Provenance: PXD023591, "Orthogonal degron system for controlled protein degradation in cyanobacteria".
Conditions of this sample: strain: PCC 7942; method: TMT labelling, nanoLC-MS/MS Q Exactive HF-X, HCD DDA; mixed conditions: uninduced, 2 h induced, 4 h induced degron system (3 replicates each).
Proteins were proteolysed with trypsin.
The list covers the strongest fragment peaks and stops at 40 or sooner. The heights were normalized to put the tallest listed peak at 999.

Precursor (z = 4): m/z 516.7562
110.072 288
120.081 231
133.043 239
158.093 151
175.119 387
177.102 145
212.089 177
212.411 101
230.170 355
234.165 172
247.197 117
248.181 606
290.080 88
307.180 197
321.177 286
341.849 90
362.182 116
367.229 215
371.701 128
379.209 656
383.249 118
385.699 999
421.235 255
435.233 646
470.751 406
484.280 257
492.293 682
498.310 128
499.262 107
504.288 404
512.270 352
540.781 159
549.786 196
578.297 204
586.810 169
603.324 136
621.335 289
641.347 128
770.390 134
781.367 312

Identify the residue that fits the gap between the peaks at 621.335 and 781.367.
For a gap of 160.032, the match is cysteine (C) with carbamidomethylation, with residue mass 160.031.

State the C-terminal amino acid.
R, that is, arginine.

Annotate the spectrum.
  175.119 y1 +R
  379.209 y3 +GF
  492.293 y4 +L
  621.335 y5 +E
  781.367 y6 +C[Carbamidomethyl]
  367.229 b1 +[TMT6plex]-H
  504.288 b2 +H
  641.347 b3 +H
  321.177 b3^2
  770.390 b4 +E
  385.699 b4^2
  435.233 b5^2 +V
  470.751 b6^2 +A
  549.786 b8^2 +TG
  578.297 b9^2 +G
  158.093 y1-17
  362.182 y3-17
  603.324 y5-18
  512.270 b7-18^2
  540.781 b8-18^2
  290.080 int(C[Carbamidomethyl]E)
  110.072 imm. H
  120.081 imm. F
  133.043 imm. C(cam)
  230.170 whole tag

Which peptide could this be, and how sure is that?
[TMT6plex]-HHHEVATGGQC[Carbamidomethyl]ELGFR, secure, 99%